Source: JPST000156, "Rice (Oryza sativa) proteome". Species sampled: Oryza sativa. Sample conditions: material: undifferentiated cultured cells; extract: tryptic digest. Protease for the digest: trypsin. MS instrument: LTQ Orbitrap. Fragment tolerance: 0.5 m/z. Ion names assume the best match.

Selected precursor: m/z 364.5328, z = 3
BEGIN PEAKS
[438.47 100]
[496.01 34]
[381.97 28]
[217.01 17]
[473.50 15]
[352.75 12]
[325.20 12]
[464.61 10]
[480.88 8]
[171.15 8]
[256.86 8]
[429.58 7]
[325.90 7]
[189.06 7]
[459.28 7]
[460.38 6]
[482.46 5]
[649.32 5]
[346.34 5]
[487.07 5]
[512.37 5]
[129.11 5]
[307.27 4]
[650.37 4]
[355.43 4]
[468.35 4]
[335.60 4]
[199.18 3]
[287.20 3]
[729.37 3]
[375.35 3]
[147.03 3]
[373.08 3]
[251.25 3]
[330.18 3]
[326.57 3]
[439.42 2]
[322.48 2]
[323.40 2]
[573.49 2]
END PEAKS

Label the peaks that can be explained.
438.47 = y7^2 | 496.01 = y8^2 | 381.97 = y6^2 | 217.01 = b2 | 473.50 = b8^2 | 325.20 = y5^2 | 256.86 = y4^2 | 189.06 = a2 | 649.32 = y5 | 512.37 = y4 | 129.11 = y1-H2O | 375.35 = y3 | 147.03 = y1 | 330.18 = b3

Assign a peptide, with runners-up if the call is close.
TDIIHHLDK
Match confidence: confident

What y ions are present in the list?
y1, y3, y4, y5, y6, y7 and y8.